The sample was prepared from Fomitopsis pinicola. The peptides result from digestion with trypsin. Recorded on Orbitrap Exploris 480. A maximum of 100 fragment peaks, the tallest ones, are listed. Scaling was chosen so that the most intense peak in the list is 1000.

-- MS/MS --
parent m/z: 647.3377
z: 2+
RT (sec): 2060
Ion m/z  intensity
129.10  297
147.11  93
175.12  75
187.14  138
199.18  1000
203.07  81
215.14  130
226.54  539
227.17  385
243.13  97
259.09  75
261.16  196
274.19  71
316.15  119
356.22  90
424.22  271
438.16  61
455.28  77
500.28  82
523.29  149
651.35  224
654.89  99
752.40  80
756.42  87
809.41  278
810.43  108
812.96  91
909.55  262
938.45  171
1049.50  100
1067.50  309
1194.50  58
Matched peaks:
129.10: y1-H2O
147.11: y1
199.18: a2
215.14: internal LE-CO
227.17: b2
243.13: internal LE
259.09: internal EE
261.16: y2
356.22: b3
424.22: y3
523.29: y4
651.35: y6
752.40: y7
809.41: y8
938.45: y9
1049.50: y10-H2O
1067.50: y10
Best match: LLEEGTGAVYNK
Confidence in the match: 0.99
Other candidates: none close
Mods: none
Elemental formula: C57H92N14O20
Monoisotopic mass: 1292.6612 Da
Precursor error: -0.3 ppm
Cleavages seen: 9 of 11
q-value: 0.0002
Observed mass: 1292.661 Da
Stretches of unproven order: G7-A8